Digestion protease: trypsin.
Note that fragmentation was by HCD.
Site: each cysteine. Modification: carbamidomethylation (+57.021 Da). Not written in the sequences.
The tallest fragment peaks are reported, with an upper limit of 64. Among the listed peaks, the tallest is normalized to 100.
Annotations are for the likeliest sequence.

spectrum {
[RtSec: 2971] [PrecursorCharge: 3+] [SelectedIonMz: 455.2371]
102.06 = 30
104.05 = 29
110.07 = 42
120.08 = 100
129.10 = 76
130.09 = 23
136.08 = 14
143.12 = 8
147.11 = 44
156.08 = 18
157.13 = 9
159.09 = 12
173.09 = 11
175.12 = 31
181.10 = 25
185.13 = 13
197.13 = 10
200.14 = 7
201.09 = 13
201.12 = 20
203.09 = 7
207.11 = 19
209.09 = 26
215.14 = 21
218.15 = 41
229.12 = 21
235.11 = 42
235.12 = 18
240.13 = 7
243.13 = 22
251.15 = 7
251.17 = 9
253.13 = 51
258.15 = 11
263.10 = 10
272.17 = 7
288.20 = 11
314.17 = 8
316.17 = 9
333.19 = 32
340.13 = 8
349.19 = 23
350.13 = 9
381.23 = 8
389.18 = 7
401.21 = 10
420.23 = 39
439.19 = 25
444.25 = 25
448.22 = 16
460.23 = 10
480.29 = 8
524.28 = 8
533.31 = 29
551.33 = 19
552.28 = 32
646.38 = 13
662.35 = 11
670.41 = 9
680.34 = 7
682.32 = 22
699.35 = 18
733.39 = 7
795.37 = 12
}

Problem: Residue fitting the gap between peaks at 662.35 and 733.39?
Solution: A residue mass of 71.04, that of alanine (A), matches the observed gap of 71.04.

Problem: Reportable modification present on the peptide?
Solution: No, there is none to report.

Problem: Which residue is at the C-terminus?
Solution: Lysine, K.

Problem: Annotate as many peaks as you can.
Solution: 102.06: immonium E; 104.05: immonium M; 129.10: y1-H2O; 130.09: y1-NH3; 147.11: y1; 200.14: y2-H2O; 201.12: y2-NH3; 218.15: y2; 314.17: int LEA; 316.17: int LAM; 349.19: y3; 389.18: b3; 420.23: y4; 533.31: y5; 662.35: y6; 733.39: y7

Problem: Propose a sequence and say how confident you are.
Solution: MKELEAELAMAK, 99%

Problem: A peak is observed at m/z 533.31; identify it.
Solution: The peak at m/z 533.31 belongs to y5, i.e. the last 5 residues (LAMAK), charge 1+.

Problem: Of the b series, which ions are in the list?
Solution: b3.

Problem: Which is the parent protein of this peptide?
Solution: Kazrin (KAZN, Q674X7), residues 233 to 244.